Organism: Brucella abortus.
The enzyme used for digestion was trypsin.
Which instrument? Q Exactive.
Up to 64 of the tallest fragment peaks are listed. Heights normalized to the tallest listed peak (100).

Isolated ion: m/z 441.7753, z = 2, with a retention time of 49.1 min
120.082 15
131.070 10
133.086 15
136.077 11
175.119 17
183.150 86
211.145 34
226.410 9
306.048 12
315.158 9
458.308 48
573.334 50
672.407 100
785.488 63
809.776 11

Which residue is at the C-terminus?
It is arginine (R).

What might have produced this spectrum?
PLVDVLAR [very high]

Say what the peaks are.
175.119 is y1 | 183.150 is a2 | 211.145 is b2 | 458.308 is y4 | 573.334 is y5 | 672.407 is y6 | 785.488 is y7

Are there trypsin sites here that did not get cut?
No site was missed.

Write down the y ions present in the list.
y1, y4, y5, y6 and y7.

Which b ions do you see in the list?
b2.